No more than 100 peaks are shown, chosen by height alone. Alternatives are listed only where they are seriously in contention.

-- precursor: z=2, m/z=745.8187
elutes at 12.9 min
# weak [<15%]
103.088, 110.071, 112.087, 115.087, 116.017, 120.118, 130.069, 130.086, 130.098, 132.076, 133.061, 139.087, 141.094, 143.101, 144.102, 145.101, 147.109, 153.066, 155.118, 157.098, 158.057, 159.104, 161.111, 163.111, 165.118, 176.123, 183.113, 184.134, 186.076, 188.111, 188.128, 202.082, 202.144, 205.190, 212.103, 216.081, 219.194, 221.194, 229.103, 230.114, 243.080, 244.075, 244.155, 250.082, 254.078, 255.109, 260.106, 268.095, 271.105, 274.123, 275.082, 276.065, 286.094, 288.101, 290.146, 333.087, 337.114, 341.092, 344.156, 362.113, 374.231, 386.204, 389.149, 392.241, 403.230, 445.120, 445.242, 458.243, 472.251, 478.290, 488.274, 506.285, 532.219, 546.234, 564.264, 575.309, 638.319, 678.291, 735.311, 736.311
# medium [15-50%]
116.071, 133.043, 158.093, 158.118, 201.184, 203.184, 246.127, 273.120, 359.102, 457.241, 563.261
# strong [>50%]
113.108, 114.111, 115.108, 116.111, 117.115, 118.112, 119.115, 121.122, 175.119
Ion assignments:
m/z 175.119: y1
m/z 290.146: y2
m/z 403.230: y3
m/z 563.261: y4
m/z 678.291: y5
m/z 392.241: b1
m/z 506.285: b2
m/z 158.093: y1-NH3
m/z 273.120: y2-NH3
m/z 386.204: y3-NH3
m/z 546.234: y4-NH3
m/z 488.274: b2-H2O
m/z 478.290: a2
m/z 638.319: a3
m/z 389.149: DC[Carbamidomethyl]L internal
m/z 112.087: imm. R-NH3
m/z 133.043: imm. C(cam)
m/z 113.108: reporter ion
m/z 114.111: reporter ion
m/z 115.108: reporter ion
m/z 116.111: reporter ion
m/z 117.115: reporter ion
m/z 118.112: reporter ion
m/z 119.115: reporter ion
m/z 120.118: reporter ion
m/z 121.122: reporter ion
m/z 176.123: y1 isotope
m/z 274.123: y2-NH3 isotope
m/z 564.264: y4 isotope
Suggested sequence: [iTRAQ8plex]-SNC[Carbamidomethyl]M[Oxidation]DC[Carbamidomethyl]LDR
Assignment confidence: 0.99
PTMs: an iTRAQ 8-plex tag on the N-terminus, carbamidomethylation on C3, oxidation on M4 and carbamidomethylation on C6
Molecular formula: C49[13C]7H95N18[15N]O22S3
Intensity explained: 63%
Bond coverage: 7 of 8
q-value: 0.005
Protein match: Phosphatidylinositol-3-phosphatase SAC1 (Sacm1l, Q9ES21)
Location: 387-395
Measured neutral mass: 1489.623 Da
Order taken from the database: C3-M4

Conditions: The sample originates from Rattus rattus. Recorded for this sample: material: INS-1E insulinoma cells; strain: INS-1E. Protease for the digest: trypsin. Instrument: LTQ Orbitrap Velos; fragmentation: HCD.